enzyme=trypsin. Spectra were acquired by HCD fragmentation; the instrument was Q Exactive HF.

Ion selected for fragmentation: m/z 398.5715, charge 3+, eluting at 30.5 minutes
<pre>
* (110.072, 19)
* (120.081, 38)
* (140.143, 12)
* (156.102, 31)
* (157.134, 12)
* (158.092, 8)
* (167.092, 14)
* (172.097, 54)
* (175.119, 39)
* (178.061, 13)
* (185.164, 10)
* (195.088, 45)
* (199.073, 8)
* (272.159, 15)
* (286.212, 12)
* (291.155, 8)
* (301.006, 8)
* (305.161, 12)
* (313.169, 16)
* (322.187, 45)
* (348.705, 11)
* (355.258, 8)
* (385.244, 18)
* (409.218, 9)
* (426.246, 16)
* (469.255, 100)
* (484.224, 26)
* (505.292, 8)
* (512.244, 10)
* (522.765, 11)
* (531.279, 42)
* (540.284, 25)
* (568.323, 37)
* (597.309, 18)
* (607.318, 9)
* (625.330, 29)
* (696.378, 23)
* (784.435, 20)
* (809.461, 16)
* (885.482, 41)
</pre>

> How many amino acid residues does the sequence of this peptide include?
The peptide is 10 residues long.

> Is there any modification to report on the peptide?
Reportable modification: yes; lactylation on K3.

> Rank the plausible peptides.
1. LAK(lac)IVIGHDR (prob. 90%)

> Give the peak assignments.
- immonium H, 110.072
- a2, 157.134
- y1-NH3, 158.092
- y1, 175.119
- b3, 385.244
- y4, 484.224
- y8++, 505.292
- y5, 597.309
- y6, 696.378
- y7, 809.461

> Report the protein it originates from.
C-1-tetrahydrofolate synthase, cytoplasmic (LOC113209893, A0A6J1SRJ4, Frankliniella occidentalis), residues 590 to 599.